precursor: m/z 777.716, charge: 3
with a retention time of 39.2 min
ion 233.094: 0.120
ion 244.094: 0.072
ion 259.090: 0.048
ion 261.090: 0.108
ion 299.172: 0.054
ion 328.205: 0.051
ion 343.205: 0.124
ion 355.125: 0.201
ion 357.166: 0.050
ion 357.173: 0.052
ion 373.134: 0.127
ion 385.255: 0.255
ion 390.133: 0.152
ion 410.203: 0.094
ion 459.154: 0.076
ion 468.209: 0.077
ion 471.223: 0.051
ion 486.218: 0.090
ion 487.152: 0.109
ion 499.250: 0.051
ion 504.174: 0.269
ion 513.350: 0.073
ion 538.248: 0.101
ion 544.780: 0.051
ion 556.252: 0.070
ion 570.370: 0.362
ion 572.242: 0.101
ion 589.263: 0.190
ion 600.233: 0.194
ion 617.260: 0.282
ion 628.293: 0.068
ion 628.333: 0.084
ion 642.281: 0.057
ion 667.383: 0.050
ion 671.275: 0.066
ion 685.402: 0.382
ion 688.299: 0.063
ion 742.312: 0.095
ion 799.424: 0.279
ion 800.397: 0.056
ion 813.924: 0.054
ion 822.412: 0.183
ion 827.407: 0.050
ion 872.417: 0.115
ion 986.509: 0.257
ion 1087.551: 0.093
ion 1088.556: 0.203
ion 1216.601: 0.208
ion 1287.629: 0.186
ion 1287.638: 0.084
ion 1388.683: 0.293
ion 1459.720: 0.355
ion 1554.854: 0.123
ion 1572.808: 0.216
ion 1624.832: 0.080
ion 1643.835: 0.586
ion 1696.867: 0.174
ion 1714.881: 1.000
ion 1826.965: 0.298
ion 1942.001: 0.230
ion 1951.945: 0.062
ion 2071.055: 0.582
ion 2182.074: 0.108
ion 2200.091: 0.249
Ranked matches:
#1 MEENLAALATAETWDN(deam)GKPIR (prob. 99%)
Chemical formula: C100H159N27O35S | Bonds covered: 17 of 20 | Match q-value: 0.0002 | From protein: Aldehyde dehydrogenase (CCNA_03695, A0A0H3CCV8) | Taxon: Caulobacter vibrioides | Observed mass: 2330.126 Da | Order not shown by the fragments: W14-D15, P19-R21
Marked peaks: a2 at 233.09, internal EN at 244.09, b2 at 261.09, internal NLA at 299.17, y6^2 at 343.21, internal EEN-H2O at 355.13, internal EEN at 373.13, y3 at 385.26, b3 at 390.13, internal EENL at 486.22, b4-NH3 at 487.15, b4 at 504.17, y4 at 513.35, y5 at 570.37, a5 at 589.26, b5-NH3 at 600.23, b5 at 617.26, b6-NH3 at 671.28, y6 at 685.40, b6 at 688.30, b7-NH3 at 742.31, y15-NH3^2 at 813.92, y15^2 at 822.41, b8 at 872.42, y8 at 986.51, y9 at 1087.55, y10 at 1216.60, y11 at 1287.63, y12 at 1388.68, y13 at 1459.72, y14 at 1572.81, y15 at 1643.84, y16-H2O at 1696.87, y16 at 1714.88, y18 at 1942.00, y19 at 2071.06, y20-H2O at 2182.07, y20 at 2200.09

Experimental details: The sample comes from Caulobacter vibrioides NA1000. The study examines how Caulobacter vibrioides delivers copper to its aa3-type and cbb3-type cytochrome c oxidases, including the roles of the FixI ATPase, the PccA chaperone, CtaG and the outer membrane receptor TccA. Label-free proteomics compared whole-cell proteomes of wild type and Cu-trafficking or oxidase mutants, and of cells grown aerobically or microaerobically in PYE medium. Sample conditions: strain: NA1000; material: whole cells. The protease here was trypsin. Instrument used: timsTOF Pro.